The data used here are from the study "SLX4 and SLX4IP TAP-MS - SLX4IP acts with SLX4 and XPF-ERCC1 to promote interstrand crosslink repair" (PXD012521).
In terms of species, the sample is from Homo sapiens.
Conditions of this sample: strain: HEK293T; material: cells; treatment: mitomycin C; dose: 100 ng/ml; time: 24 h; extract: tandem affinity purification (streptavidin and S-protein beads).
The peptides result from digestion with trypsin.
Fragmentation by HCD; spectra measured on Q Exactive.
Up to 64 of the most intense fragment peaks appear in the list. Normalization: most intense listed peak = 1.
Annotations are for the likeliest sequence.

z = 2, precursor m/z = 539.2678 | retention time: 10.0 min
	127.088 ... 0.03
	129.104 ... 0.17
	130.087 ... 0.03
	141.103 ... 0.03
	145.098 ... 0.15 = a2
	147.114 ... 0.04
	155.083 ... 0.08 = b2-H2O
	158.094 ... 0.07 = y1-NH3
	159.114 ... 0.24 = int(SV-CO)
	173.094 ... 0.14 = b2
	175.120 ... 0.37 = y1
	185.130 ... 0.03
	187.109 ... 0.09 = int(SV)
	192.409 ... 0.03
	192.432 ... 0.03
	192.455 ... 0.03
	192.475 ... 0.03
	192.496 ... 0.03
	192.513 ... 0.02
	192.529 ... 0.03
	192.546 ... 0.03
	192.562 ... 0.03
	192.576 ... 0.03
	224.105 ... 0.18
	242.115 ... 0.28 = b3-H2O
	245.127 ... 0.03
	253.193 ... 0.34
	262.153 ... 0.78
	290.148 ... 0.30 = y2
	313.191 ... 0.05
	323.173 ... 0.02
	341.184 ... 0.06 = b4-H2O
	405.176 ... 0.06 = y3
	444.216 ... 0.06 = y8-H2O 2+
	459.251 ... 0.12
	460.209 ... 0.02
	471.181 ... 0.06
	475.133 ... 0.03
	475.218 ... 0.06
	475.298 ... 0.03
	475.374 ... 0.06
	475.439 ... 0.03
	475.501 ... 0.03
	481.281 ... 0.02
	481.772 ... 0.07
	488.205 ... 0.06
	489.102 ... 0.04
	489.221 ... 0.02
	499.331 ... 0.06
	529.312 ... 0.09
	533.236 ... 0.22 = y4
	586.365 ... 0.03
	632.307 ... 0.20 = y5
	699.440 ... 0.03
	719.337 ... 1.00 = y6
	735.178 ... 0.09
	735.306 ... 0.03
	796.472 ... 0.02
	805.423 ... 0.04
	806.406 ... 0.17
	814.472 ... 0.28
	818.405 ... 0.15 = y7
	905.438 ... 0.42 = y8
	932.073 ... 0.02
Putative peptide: ATSVSVQDDR (99%)
Modifications: none | Cleavages seen: 8 of 9 | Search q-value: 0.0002 | Source protein: DNA mismatch repair protein Msh3 (MSH3, P20585) | Protein positions: 443-452 | Organism: Homo sapiens | Residues whose order the peaks leave open: A1-T2